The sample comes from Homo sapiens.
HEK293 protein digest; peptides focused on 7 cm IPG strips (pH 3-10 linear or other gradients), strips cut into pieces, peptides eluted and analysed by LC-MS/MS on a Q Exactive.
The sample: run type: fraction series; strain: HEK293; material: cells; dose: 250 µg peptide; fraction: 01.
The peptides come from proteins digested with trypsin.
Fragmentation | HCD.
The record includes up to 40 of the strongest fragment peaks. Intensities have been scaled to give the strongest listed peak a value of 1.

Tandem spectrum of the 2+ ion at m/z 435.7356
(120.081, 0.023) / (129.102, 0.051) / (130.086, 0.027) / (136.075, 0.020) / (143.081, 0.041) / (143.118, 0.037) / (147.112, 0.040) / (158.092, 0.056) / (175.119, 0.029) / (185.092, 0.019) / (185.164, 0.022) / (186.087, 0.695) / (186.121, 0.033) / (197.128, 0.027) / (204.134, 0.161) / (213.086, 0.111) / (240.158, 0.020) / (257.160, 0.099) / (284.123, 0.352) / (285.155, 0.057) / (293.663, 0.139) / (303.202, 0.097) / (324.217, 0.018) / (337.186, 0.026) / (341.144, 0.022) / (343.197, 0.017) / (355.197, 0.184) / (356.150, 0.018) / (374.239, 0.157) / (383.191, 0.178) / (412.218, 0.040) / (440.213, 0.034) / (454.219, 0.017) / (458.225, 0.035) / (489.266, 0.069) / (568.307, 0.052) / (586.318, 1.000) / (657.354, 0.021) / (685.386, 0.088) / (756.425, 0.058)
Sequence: (carb)-AAVPDAVGK
Estimated probability: 0.99
Intensity explained: 86%
Cleavages seen: 8 of 8
Neutral mass: 869.457 Da
Assignments: {"y(1)": 147.112, "y(2)": 204.134, "y(3)": 303.202, "y(4)": 374.239, "y(5)": 489.266, "y(6)": 586.318, "y(6)^2+": 293.663, "y(7)": 685.386, "y(7)^2+": 343.197, "y(8)": 756.425, "b(2)": 186.087, "b(3)": 285.155, "y(1)-18": 129.102, "y(1)-17": 130.086, "y(2)-18": 186.121, "y(6)-18": 568.307, "a(2)": 158.092, "a(3)": 257.160, "int(PD-28)": 185.092, "int(VP)": 197.128, "int(PD)": 213.086, "int(PDA)": 284.123, "int(AVPD)": 383.191, "int(PDAVG)": 440.213}